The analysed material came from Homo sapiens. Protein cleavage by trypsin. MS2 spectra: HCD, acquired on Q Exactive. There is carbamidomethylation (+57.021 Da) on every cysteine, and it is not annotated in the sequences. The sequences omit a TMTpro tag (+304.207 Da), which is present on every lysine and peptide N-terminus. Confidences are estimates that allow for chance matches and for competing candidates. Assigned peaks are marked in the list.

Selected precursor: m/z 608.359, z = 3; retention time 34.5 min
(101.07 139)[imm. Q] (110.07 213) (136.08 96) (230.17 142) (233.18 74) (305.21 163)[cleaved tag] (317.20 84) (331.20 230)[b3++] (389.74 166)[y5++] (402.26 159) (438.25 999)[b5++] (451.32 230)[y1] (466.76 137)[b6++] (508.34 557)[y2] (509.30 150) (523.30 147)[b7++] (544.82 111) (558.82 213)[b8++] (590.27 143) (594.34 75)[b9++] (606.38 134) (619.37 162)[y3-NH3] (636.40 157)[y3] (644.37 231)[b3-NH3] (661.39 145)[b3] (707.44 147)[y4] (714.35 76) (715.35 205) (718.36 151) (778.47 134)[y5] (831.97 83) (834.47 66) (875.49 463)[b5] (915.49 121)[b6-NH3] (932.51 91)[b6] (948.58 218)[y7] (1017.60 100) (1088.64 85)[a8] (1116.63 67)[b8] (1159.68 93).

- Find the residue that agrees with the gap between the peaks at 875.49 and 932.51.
  The difference is 57.02, which corresponds to glycine (G), residue mass 57.02.

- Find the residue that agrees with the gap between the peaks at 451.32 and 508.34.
  Gap of 57.02 observed, consistent with residue mass 57.02 for glycine (G).

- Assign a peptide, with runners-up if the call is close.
  1. RAEVN[Deamidated]GLAAQGK, very high

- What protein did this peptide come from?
  Fructose-bisphosphate aldolase C (ALDOC, P09972), residues 331 to 342.

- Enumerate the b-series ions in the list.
  b3, b5, b6, b7, b8 and b9.